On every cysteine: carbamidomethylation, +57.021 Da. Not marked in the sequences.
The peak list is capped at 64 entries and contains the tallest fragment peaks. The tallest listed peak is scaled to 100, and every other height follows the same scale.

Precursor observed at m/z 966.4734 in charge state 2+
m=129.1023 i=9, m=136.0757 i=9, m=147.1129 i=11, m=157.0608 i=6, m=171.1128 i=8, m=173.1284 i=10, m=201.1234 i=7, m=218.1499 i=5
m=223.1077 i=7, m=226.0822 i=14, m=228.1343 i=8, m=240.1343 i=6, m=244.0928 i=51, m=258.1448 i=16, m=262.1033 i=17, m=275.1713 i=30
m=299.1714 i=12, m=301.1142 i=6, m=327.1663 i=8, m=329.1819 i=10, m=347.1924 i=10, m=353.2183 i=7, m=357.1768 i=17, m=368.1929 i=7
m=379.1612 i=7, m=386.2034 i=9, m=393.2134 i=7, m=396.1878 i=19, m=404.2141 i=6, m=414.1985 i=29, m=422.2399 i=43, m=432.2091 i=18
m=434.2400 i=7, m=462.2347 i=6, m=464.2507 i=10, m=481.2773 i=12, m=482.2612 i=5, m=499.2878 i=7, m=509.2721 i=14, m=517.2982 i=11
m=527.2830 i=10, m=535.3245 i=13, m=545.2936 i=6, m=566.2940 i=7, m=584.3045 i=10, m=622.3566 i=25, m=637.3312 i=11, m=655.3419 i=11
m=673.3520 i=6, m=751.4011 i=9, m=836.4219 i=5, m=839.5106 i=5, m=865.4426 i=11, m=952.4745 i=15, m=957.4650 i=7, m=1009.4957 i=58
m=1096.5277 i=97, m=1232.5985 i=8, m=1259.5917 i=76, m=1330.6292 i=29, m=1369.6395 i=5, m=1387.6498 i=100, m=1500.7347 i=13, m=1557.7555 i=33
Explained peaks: 1387.6498 [y14+] | 1096.5277 [y11+] | 1259.5917 [y12+] | 1009.4957 [y10+] | 244.0928 [b3-H2O+] | 422.2399 [y4+] | 1557.7555 [y16+] | 275.1713 [y3+] | 414.1985 [b5-H2O+] | 1330.6292 [y13+] | 622.3566 [y6+] | 432.2091 [b5+] | 262.1033 [b3+] | 357.1768 [b4-H2O+] | 258.1448 [y3-NH3+] | 952.4745 [y9+] | 535.3245 [y5+] | 1500.7347 [y15+] | 299.1714 [int(GLGA)] | 655.3419 [b8-H2O+] | 147.1129 [y1+] | 517.2982 [a6+] | 865.4426 [y8+] | 527.2830 [b6-H2O+] | 584.3045 [b7-H2O+] | 136.0757 [immonium Y] | 751.4011 [y7+] | 129.1023 [y1-H2O+] | 171.1128 [int(IG)] | 228.1343 [int(GLG)] | 201.1234 [y2-NH3+] | 379.1612 [int(GAYS)] | 957.4650 [prec-H2O++] | 404.2141 [a5+] | 157.0608 [b2-H2O+] | 673.3520 [b8+] | 545.2936 [b6+] | 1369.6395 [y14-H2O+] | 218.1499 [y2+] | 836.4219 [b9+]
ID: SSSIGLGAYSGSNESLFGAK
Certainty: firm
PTMs: none
Calculated mass: 1930.9272 Da
Precursor mass error: +2.6 ppm
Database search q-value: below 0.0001
Measured neutral mass: 1930.932 Da

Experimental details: The study covers Sulfurospirillum multivorans and Sulfurospirillum cavolei NBRC 109482. Sample conditions: material: cells; extract: crude extract, short SDS gel cleanup. Protein cleavage by trypsin. Spectra were recorded on Orbitrap Fusion using HCD fragmentation.